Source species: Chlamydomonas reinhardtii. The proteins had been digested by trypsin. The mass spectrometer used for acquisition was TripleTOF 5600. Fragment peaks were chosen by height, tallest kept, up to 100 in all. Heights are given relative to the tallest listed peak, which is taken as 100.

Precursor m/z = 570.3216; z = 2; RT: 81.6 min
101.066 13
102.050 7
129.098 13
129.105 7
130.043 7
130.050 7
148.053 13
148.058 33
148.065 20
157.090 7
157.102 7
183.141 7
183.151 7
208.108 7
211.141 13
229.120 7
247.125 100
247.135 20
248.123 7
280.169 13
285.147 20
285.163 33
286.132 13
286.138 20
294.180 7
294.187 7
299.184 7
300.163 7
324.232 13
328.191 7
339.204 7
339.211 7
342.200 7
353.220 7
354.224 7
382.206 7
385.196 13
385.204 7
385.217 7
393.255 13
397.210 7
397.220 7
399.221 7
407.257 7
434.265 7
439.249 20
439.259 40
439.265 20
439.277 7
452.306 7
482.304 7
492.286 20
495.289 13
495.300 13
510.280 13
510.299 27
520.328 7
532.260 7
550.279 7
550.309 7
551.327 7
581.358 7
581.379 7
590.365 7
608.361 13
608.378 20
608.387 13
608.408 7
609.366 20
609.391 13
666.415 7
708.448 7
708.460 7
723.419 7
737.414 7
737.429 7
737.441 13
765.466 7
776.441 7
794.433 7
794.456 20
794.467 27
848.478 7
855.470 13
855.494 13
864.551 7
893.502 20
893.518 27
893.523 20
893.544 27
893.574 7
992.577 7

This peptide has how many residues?
It has 11 residues.

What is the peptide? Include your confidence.
1. GVQPLLDAVVE	0.99

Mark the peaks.
  247.125 y2
  148.058 y1
  286.138 int(DAV)
  439.249 int(PLLD)
  608.378 b6
  893.502 b9
  495.289 b5
  855.494 y8
  129.105 a2
  130.050 y1-18
  229.120 y2-18
  328.191 y3-18
  342.200 int(LLD)
  382.206 b4
  385.204 int(DAVV)
  399.221 y4-18
  532.260 y5
  590.365 b6-18
  776.441 b8-18
  794.433 b8
  992.577 b10

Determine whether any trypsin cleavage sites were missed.
No, none.